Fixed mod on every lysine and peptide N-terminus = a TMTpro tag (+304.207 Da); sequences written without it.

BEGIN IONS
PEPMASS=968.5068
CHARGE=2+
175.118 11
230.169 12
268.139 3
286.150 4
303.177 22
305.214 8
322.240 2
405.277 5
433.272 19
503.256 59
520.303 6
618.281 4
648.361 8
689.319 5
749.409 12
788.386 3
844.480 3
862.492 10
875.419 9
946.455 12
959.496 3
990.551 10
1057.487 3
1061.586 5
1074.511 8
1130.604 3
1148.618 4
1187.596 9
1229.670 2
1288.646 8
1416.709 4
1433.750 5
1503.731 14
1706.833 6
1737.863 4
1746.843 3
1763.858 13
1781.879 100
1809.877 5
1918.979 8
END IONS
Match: QSQTLQASVADAEQR (99%)
Mods: only the fixed ones
Elemental formula: C73[13C]7H135N23[15N]2O30
Monoisotopic mass: 1934.9982 Da
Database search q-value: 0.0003
Protein's organism: Mus musculus
Neutral mass: 1934.999 Da
Marked peaks: y4 503.26 | y2 303.18 | b1 433.27 | y14 1503.73 | b4 749.41 | y9 946.46 | y1 175.12 | b5 862.49 | b6 990.55 | y8 875.42 | y11 1187.60 | b3 648.36 | tag ion 305.21 | y10 1074.51 | y12 1288.65 | b2 520.30 | a1 405.28 | b7 1061.59 | b11 1433.75 | y6 689.32 | b8 1148.62 | y5 618.28 | y2-NH3 286.15 | y13 1416.71 | y7 788.39 | b8-H2O 1130.60 | precursor-H2O^2+ 959.50 | b5-H2O 844.48 | y10-NH3 1057.49 | b9-H2O 1229.67

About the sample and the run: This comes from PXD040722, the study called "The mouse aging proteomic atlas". Sample origin: Mus musculus. Recorded for this sample: strain: C57BL/6J; genotype: wild type; mixed in run: ages 6, 15, 24 and 30 months. The peptides come from proteins digested with trypsin. These spectra were measured on Orbitrap Fusion Lumos.